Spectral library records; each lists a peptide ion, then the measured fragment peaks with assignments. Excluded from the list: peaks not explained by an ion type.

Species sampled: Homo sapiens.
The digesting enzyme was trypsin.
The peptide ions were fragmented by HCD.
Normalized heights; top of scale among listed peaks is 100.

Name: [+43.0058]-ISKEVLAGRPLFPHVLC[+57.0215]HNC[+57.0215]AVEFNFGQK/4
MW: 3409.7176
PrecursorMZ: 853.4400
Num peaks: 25
129.103 40 a1
147.113 25 y1
332.193 26 y3
354.214 100 b3-H2O
372.224 32 b3
484.238 32 b4-NH3
499.292 30 b9^2+
501.266 49 b4
583.304 22 b5-NH3
600.337 32 b5
740.375 42 y6
849.181 25 prec-NH3^4+
849.436 33 prec-NH3^4+ M+1
849.683 30 prec-NH3^4+ M+2
869.417 87 y7
876.429 28 y22^3+
900.112 62 y23^3+
937.805 52 y24^3+
968.484 65 y8
970.832 49 y25^3+
1013.844 41 y26^3+
1014.175 99 y26^3+ M+1
1028.974 30 y17^2+
1039.522 52 y9
1199.547 20 y10
Posterior probability: 0.98

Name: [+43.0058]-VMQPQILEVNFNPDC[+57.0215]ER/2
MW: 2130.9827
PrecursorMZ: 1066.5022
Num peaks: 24
101.071 12 imm. Q
115.087 10 a1
120.081 20 imm. F
175.119 41 y1
198.124 12 internal QP-CO
226.119 100 internal QP
246.127 21 a2
274.122 93 b2
339.203 57 internal PQI
402.181 30 b3
452.287 12 internal PQIL
464.192 66 y3
581.328 15 internal PQILE
659.245 14 y5-NH3
676.273 47 y5
773.287 10 y6-NH3
790.315 30 y6
937.381 22 y7
1034.400 12 y8-NH3
1051.426 48 y8
1150.493 40 y9
1279.535 30 y10
1392.618 25 y11
1730.812 17 y14
Posterior probability: 0.99